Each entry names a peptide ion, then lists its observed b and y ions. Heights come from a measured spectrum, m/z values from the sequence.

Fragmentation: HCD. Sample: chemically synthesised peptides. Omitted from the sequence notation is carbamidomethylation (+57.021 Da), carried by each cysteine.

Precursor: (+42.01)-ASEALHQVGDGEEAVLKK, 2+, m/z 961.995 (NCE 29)
147.11:13 y1
201.09:7 b2
275.21:49 y2
330.13:44 b3
388.29:47 y3
401.17:100 b4
487.36:14 y4
514.25:25 b5
554.26:4 b11(2+)
558.40:15 y5
618.78:11 b12(2+)
636.84:2 y12(2+)
651.31:51 b6
683.30:14 b13(2+)
687.44:11 y6
705.37:59 y13(2+)
718.82:10 b14(2+)
761.91:16 y14(2+)
768.35:5 b15(2+)
779.37:64 b7
797.43:15 y15(2+)
816.48:2 y7
861.95:3 y16(2+)
873.50:44 y8
878.44:70 b8
905.47:14 y17(2+)
935.46:14 b9
988.53:7 y9
1045.55:51 y10
1050.49:36 b10
1107.51:7 b11
1144.62:40 y11
1236.55:12 b12
1272.68:28 y12
1365.59:12 b13
1409.74:24 y13
1436.63:20 b14
1522.82:4 y14
1535.70:23 b15
1648.78:11 b16

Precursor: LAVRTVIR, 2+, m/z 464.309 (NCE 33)
175.12:100 y1
185.13:29 b2
271.18:9 b5(2+)
284.20:2 b3
288.20:5 y2
320.71:2 b6(2+)
322.71:3 y5(2+)
372.25:5 y6(2+)
387.27:6 y3
407.77:9 y7(2+)
440.30:8 b4
488.32:27 y4
541.35:7 b5
640.41:33 b6
753.50:39 b7

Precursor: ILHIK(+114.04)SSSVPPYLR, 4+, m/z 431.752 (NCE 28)
175.12:5 y1
227.18:3 b2
274.66:9 y4(2+)
288.20:4 y2
323.19:62 y5(2+)
364.23:11 b3
403.75:1 b6(2+)
447.26:1 b7(2+)
451.27:15 y3
477.32:4 b4
490.78:6 b8(2+)
540.31:8 b9(2+)
548.32:100 y4
645.37:32 y5
719.46:3 b5
806.49:3 b6
893.52:1 b7
980.55:5 b8

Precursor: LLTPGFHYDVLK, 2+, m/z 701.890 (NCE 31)
147.11:25 y1
227.18:66 b2
260.20:11 y2
328.22:17 b3
359.27:9 y3
387.71:2 y6(2+)
461.25:3 y7(2+)
474.29:3 y4
489.76:13 y8(2+)
538.28:100 y9(2+)
572.30:2 b10(2+)
588.81:45 y10(2+)
628.84:1 b11(2+)
637.36:10 y5
645.35:2 y11(2+)
774.41:15 y6
921.48:8 y7
978.50:16 y8
1044.51:3 b9
1075.56:76 y9
1143.58:4 b10
1176.60:17 y10
1256.67:2 b11
1289.69:2 y11

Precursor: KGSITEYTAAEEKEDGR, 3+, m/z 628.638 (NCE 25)
175.12:2 y1
186.12:8 b2
232.14:89 y2
273.16:3 b3
302.66:14 y5(2+)
347.17:8 y3
367.18:23 y6(2+)
386.24:7 b4
431.70:6 y7(2+)
440.72:5 b8(2+)
467.22:9 y8(2+)
476.21:27 y4
476.24:3 b9(2+)
487.29:3 b5
502.74:10 y9(2+)
511.76:5 b10(2+)
553.26:8 y10(2+)
576.28:5 b11(2+)
604.30:22 y5
616.33:10 b6
634.79:16 y11(2+)
699.31:9 y12(2+)
733.35:19 y6
749.84:40 y13(2+)
769.37:6 b14(2+)
779.39:9 b7
806.38:6 y14(2+)
826.89:92 b15(2+)
849.89:20 y15(2+)
855.40:2 b16(2+)
862.39:18 y7
878.41:100 y16(2+)
880.44:9 b8
933.43:14 y8
951.48:14 b9
1004.46:8 y9
1022.52:11 b10
1105.51:6 y10
1151.56:13 b11
1268.58:4 y11
1280.60:7 b12